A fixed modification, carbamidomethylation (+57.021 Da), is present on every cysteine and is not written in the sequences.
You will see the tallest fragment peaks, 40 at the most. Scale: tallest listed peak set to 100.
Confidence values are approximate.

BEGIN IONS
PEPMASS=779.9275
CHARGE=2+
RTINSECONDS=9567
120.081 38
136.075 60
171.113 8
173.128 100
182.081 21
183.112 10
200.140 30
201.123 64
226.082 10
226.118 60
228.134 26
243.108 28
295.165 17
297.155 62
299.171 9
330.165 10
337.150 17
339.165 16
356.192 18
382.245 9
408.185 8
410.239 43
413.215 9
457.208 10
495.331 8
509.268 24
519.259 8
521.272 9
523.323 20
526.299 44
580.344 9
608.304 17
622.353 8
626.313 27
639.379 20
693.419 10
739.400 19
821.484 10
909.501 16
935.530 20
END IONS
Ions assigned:
* 136.08 = Imm-Y
* 173.13 = a2+
* 182.08 = y1+
* 183.11 = b2-H2O+
* 201.12 = b2+
* 295.17 = y2+
* 297.16 = internal-PQA
* 299.17 = internal-GLQ
* 330.17 = b3+
* 356.19 = internal-LQN
* 410.24 = internal-PQAL
* 413.22 = internal-GLQN
* 519.26 = y4-H2O+
* 523.32 = internal-PQALL
* 580.34 = internal-PQALLG
* 608.30 = b6-H2O+
* 626.31 = b6+
* 739.40 = b7+
* 909.50 = b9+
Peptide matches:
1) SLEPQALLGLQNLY, near certain
Elemental formula: C71H115N17O22
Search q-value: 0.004
Neutral mass: 1557.840 Da
Specificity: one end was not made by the enzyme
Order not shown by the fragments: S1-L2, P4-A6, L8-G9, L10-N12

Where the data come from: Cleaved with trypsin. The spectra were recorded on Q Exactive Plus.